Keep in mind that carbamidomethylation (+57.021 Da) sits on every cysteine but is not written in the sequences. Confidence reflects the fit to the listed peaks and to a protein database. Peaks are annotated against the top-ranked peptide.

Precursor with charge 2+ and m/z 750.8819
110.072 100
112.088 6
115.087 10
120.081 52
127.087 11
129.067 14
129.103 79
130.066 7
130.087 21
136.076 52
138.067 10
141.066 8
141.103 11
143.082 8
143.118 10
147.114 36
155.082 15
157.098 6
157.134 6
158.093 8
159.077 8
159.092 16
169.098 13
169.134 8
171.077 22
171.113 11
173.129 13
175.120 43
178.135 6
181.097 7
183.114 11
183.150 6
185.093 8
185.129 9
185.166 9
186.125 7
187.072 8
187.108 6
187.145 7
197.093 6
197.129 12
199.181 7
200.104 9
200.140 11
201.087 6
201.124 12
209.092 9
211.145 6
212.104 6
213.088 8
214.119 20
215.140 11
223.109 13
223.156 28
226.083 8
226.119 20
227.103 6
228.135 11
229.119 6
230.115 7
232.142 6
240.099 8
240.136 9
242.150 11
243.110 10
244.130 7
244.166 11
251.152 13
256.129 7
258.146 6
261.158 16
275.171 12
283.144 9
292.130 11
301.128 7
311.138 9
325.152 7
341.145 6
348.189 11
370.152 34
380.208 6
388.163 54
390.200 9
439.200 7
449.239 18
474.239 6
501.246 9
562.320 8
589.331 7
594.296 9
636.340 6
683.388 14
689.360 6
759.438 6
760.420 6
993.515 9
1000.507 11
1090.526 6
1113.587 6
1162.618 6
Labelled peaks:
147.114 → y1
261.158 → y2
348.189 → y3
449.239 → y4
562.320 → y5
1000.507 → y8
1113.587 → y9
388.163 → b3
501.246 → b4
129.103 → y1-H2O
130.087 → y1-NH3
244.130 → y2-NH3
370.152 → b3-H2O
223.109 → a2
439.200 → int FYQ
110.072 → imm(H)
120.081 → imm(F)
136.076 → imm(Y)
Match: SYHIFYQITSNK (confidence 99%)
Modifications: none | Formula: C70H101N17O20 | Calculated monoisotopic mass: 1499.7409 Da | Share of listed intensity explained: 40% | Bond coverage: 7 of 11 | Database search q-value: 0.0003 | Measured neutral mass: 1499.749 Da | Residues whose order the peaks leave open: S1-H3, F5-Q7

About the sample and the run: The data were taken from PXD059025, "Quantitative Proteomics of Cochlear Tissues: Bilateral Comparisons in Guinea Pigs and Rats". Organisms in this study: Rattus norvegicus and Cavia porcellus. Sample conditions: run type: fraction series; material: cochlea (whole tissue); health: healthy; extract: SDS-PAGE in-gel trypsin digest; fraction: gel slice 2. Peptides were produced with trypsin as the protease. How were the spectra acquired? On Q Exactive, using HCD.